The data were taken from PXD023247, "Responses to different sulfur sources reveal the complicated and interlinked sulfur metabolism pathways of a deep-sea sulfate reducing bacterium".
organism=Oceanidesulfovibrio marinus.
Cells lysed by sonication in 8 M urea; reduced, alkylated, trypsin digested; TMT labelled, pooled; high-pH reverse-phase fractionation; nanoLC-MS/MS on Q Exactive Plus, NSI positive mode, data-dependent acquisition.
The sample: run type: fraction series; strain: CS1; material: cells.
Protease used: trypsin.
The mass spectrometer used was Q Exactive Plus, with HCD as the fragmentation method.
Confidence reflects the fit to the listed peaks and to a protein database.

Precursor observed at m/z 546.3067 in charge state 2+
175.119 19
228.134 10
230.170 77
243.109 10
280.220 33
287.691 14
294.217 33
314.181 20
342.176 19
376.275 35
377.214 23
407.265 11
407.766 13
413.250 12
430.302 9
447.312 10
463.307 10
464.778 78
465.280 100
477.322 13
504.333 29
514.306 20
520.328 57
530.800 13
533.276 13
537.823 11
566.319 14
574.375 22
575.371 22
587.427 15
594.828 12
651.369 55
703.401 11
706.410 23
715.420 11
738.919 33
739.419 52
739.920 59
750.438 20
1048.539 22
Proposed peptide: GGVGAVMGSK[TMT6plex] (very high)
Calculated monoisotopic mass: 1090.6008 Da
Mass error: -1.8 ppm
Explained intensity: 28%
Bonds covered: 5 of 9
Protein: Aldehyde ferredoxin oxidoreductase (DQK91_14670, A0A6P1ZDK1)
Order not fixed by the main ion series: G1-A5
Peaks accounted for:
230.170 → intact tag
314.181 → a5
342.176 → b5
376.275 → y1
463.307 → y2
520.328 → y3
651.369 → y4
750.438 → y5